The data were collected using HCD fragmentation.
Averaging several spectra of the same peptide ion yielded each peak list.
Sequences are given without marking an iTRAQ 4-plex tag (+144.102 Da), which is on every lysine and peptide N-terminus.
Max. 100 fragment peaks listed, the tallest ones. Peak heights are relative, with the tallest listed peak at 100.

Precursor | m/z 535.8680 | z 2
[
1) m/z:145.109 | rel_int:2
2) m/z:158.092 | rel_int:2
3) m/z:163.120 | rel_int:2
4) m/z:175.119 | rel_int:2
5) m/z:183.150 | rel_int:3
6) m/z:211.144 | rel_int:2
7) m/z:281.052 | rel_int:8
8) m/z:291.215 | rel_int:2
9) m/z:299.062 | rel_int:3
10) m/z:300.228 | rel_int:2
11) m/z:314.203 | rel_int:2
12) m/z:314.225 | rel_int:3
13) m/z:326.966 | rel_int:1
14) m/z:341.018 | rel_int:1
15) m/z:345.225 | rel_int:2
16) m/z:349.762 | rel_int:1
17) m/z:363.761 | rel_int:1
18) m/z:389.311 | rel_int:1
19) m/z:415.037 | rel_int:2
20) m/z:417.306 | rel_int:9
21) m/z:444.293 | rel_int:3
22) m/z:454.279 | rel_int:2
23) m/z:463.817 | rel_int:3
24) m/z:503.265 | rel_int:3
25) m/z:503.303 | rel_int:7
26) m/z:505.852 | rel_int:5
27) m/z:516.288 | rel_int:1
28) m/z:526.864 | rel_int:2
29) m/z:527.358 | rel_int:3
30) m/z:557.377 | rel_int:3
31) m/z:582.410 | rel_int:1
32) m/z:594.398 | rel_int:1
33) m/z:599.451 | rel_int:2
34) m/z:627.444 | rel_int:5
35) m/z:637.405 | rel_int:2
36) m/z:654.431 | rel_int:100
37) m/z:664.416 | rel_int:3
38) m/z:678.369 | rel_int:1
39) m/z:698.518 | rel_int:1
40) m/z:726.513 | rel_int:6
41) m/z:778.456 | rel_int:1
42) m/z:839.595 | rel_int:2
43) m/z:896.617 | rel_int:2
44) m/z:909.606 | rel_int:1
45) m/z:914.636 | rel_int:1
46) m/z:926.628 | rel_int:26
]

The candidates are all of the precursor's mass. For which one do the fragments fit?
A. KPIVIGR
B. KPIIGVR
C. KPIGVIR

A, sequence KPIVIGR. Per candidate, the matched b and y ions number 11 for A, 7 for B and 7 for C.

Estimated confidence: 0.99
Fragment ions: y1 175.119; y3 345.225; y4 444.293; y5 557.377; y6 654.431; b1 417.306; b3 627.444; b4 726.513; b4 2+ 363.761; b5 839.595; b6 896.617; y1-NH3 158.092; y6-NH3 637.405; a1 389.311; a3 599.451; a4 698.518; p-H2O 2+ 526.864; p-NH3 2+ 527.358; int PI-CO 183.150; int PI 211.144; cleaved tag 145.109